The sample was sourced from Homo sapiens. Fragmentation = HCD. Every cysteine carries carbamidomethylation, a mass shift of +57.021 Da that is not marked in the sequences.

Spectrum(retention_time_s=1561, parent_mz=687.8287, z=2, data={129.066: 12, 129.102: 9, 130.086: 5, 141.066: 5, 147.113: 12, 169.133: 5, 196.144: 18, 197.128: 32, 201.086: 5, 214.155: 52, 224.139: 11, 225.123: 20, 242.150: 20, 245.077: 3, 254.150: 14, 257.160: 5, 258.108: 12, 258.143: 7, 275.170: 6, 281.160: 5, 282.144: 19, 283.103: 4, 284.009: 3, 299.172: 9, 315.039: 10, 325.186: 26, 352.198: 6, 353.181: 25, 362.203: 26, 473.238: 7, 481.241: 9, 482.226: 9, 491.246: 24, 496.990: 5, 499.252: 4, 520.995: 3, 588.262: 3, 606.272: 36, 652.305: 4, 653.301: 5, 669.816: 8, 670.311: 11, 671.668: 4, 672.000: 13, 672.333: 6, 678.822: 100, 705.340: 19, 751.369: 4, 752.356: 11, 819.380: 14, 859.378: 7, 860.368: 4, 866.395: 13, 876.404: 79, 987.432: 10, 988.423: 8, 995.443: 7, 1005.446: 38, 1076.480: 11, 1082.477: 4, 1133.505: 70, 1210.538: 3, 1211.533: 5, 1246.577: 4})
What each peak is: y1 +K at 147.11 | y2 +Q at 275.17 | y3 +S at 362.20 | y4 +E at 491.25 | y5 +D at 606.27 | y6 +V at 705.34 | y7 +N at 819.38 | y8 +G at 876.40 | y9 +E at 1005.45 | y10 +A at 1076.48 | y11 +G at 1133.51 | y12 +L at 1246.58 | b2 +QL at 242.15 | b3 +G at 299.17 | b5 +AE at 499.25 | b7 +GN at 670.31 | y1-H2O at 129.10 | y1-NH3 at 130.09 | y2-H2O at 257.16 | y2-NH3 at 258.14 | y4-H2O at 473.24 | y5-H2O at 588.26 | y8-NH3 at 859.38 | y9-H2O at 987.43 | y9-NH3 at 988.42 | b2-H2O at 224.14 | b2-NH3 at 225.12 | b3-H2O at 281.16 | b3-NH3 at 282.14 | b4-H2O at 352.20 | b5-H2O at 481.24 | b5-NH3 at 482.23 | b7-H2O at 652.31 | b8-H2O at 751.37 | b8-NH3 at 752.36 | b9-H2O at 866.40 | b10-H2O at 995.44 | b11-H2O at 1082.48 | b12-H2O at 1210.54 | a2 at 214.16 | p-H2O^2 at 678.82 | int(GA) at 129.07 | int(AE) at 201.09 | int(DE) at 245.08 | int(GAE) at 258.11 | b12-H2O 13C at 1211.53
Top candidate: QLGAEGNVDESQK - 0.99
Molecular formula: C55H91N17O24; Theoretical neutral mass: 1373.6423 Da; Mass error: +0.4 ppm; Bonds covered: 12 of 12; Species: Homo sapiens; Order taken from the database: none